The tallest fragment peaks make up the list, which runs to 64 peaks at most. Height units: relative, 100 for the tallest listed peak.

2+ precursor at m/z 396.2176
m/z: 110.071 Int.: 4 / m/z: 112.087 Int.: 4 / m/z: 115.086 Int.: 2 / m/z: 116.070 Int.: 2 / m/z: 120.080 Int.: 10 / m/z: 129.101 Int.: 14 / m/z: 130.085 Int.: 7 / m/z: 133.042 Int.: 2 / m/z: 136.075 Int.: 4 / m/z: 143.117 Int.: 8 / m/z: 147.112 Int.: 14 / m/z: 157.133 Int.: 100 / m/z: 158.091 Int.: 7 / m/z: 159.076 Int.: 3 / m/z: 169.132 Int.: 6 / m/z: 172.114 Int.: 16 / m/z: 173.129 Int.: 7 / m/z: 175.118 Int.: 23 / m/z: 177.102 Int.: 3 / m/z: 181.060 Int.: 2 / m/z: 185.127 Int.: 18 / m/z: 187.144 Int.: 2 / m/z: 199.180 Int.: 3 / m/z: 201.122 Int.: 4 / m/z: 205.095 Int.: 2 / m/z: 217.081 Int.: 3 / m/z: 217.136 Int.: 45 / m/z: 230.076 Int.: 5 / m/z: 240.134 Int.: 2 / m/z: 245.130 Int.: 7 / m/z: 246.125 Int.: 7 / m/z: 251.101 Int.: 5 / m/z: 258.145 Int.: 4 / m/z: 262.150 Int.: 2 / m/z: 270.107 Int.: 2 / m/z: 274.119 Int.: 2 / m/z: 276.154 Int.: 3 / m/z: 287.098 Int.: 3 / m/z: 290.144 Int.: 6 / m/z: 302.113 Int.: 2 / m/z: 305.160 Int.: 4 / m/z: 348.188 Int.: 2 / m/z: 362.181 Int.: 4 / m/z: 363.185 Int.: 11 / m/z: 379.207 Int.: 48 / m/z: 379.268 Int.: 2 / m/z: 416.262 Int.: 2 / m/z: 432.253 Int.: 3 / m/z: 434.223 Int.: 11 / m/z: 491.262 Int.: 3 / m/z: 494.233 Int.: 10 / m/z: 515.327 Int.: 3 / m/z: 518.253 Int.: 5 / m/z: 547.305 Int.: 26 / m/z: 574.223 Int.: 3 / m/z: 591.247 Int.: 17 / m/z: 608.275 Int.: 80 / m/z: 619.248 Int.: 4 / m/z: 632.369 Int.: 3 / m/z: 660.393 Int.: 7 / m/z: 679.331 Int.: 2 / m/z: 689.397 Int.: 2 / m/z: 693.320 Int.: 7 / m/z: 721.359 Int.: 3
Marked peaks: 147.112 y1 +K; 276.154 y2 +E; 363.185 y3 +S; 434.223 y4 +A; 547.305 y5 +L; 660.393 y6 +I; 245.130 b2 +MI; 129.101 y1-H2O; 130.085 y1-NH3; 258.145 y2-H2O; 217.136 a2
First choice: MILASEK
How sure: 99%
Could also be: none
Formula: C34H62N8O11S | Cleavages seen: 6 of 6 | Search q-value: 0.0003 | Protein match: Pre-mRNA-splicing factor ATP-dependent RNA helicase DHX16 (DHX16, O60231) | Protein positions: 827-833 | Protein's organism: Homo sapiens

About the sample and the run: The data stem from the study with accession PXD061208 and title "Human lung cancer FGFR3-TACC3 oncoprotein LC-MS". Species: Homo sapiens. Conditions of this sample: strain: A549; material: cell lysate immunoprecipitate; extract: anti-FLAG immunoprecipitation. The proteins had been digested by trypsin. Spectra were recorded on Orbitrap Exploris 480 using HCD fragmentation.